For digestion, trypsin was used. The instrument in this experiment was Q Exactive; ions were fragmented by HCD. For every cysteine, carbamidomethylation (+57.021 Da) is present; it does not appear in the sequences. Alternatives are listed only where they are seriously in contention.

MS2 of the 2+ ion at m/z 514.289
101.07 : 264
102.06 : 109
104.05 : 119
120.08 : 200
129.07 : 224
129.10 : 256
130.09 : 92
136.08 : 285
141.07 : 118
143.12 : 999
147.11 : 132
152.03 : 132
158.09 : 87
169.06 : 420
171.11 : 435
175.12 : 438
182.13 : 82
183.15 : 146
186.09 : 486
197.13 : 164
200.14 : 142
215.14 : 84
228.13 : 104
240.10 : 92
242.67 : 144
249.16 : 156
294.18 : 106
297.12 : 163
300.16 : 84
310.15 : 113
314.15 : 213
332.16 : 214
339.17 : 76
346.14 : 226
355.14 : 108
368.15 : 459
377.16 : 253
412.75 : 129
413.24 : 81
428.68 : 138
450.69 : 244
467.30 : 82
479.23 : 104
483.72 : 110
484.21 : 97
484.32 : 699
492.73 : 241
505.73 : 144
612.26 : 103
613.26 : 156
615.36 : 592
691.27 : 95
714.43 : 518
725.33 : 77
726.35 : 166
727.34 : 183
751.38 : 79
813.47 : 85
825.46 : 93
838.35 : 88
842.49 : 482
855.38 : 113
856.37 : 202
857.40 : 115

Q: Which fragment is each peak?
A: y1 at 175.12 | y4 at 484.32 | y4++ at 242.67 | y5 at 615.36 | y6 at 714.43 | y7 at 842.49 | b2 at 186.09 | b3 at 314.15 | y4-NH3 at 467.30 | y7-NH3 at 825.46 | b2-NH3 at 169.06 | b3-NH3 at 297.12 | a2 at 158.09 | immonium Q at 101.07 | immonium M at 104.05

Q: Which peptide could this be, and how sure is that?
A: GQQVMPVLR
ID confidence: confident, 99%

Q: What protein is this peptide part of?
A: LTD domain-containing protein (LOC106578254, A0A1S3NA91), residues 725 to 733; number of other genes with the same peptide: 1.

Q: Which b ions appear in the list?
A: b2 and b3.

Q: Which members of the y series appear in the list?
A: y1, y4, y5, y6 and y7.